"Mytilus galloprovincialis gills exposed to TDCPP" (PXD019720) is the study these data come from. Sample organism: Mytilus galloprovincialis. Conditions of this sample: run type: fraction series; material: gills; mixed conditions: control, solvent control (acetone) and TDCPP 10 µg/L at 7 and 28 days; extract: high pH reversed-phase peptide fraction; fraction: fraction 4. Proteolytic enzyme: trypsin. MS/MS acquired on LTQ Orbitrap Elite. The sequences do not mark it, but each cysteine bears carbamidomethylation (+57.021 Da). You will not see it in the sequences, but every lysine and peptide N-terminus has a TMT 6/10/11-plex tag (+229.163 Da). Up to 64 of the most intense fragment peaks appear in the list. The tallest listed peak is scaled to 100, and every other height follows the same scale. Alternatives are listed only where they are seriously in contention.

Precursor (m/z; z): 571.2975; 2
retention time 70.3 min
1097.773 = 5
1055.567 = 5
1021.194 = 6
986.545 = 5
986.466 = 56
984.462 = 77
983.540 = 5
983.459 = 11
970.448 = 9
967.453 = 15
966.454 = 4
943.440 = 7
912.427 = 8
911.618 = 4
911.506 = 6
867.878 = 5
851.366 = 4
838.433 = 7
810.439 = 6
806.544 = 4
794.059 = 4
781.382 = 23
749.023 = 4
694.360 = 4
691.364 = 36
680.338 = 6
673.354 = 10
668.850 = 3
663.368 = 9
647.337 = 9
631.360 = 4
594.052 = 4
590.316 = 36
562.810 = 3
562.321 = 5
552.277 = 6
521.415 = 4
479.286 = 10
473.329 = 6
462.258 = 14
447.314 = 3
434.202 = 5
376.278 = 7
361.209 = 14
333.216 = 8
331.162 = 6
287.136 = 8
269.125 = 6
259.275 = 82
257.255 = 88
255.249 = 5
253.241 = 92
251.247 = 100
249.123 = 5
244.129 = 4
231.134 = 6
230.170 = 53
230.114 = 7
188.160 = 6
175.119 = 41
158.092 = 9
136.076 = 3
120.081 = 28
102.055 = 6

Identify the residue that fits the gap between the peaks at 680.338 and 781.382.
The peaks are 101.044 apart, matching threonine (T) with residue mass 101.048.

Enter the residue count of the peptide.
7 residues in total.

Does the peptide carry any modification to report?
No, none to report.

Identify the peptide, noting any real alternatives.
MTQTFER, probability 99%

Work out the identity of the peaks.
230.170 whole tag | 175.119 y1 | 590.316 b3 | 691.364 b4 | 120.081 F immonium | 781.382 y6 | 361.209 b1 | 462.258 b2 | 673.354 b4-H2O | 663.368 a4 | 158.092 y1-NH3 | 287.136 y2-NH3 | 333.216 a1 | 838.433 b5 | 331.162 internal-TQT | 810.439 a5 | 680.338 y5 | 552.277 y4 | 102.055 E immonium | 562.321 a3 | 434.202 y3-NH3

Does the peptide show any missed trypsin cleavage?
The peptide contains none.

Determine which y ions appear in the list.
y1, y4, y5 and y6.

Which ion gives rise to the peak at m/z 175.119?
The identity of the m/z 175.119 peak is y1: the last residue (R), charge 1+.

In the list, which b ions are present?
b1, b2, b3, b4 and b5.